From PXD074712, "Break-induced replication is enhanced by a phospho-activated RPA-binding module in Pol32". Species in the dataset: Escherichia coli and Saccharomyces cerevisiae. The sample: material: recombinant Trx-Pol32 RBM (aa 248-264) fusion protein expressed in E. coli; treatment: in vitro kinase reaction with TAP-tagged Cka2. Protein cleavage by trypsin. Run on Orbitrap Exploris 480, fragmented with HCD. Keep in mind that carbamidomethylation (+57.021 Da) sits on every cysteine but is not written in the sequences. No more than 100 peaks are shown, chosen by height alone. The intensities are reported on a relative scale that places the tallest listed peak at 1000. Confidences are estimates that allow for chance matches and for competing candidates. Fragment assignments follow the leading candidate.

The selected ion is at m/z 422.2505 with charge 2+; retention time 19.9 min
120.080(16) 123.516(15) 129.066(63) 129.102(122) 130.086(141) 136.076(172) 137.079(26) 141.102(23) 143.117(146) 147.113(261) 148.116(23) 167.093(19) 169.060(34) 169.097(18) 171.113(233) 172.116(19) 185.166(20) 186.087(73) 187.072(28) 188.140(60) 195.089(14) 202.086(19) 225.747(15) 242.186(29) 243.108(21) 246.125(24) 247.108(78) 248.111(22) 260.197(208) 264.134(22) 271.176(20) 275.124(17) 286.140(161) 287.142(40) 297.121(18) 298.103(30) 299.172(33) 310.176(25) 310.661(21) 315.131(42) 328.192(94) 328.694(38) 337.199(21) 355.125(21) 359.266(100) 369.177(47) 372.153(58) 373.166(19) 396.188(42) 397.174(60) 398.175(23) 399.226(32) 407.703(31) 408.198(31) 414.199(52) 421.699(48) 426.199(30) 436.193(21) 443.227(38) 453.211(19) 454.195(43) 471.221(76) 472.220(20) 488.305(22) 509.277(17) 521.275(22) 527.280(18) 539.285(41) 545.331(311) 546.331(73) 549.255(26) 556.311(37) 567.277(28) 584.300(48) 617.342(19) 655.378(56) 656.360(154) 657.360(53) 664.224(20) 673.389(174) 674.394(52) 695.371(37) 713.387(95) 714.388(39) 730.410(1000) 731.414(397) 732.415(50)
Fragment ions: y1+ +K 147.113; y2+ +I 260.197; y3+ +V 359.266; y4+ +E 488.305; y5+ +G 545.331; y6+ +Q 673.389; y6++ 337.199; y7+ +G 730.410; b2+ +LG 171.113; b3+ +Q 299.172; b6+ +GEV 584.300; y1-H2O+ 129.102; y1-NH3+ 130.086; y2-H2O+ 242.186; y6-H2O+ 655.378; y6-NH3+ 656.360; y6-H2O++ 328.192; y7-NH3+ 713.387; b6-NH3+ 567.277; a2+ 143.117; a3+ 271.176; a6+ 556.311; internal GE-H2O 169.060; internal GQ 186.087; internal GE 187.072; internal GQG 243.108; internal GEV 286.140; internal QGE-H2O 297.121; internal QGE 315.131; internal GQGE 372.153; internal GEVI 399.226; internal QGEV 414.199; y1+ M+1 148.116; b2+ M+1 172.116; internal GEV M+1 287.142; y6-H2O++ M+1 328.694; y5+ M+1 546.331; y6-NH3+ M+1 657.360; y6+ M+1 674.394; y7-NH3+ M+1 714.388; y7+ M+1 731.414; y7+ M+2 732.415
Likeliest peptide: LGQGEVIK (99%)
Cleavages seen: 7 of 7; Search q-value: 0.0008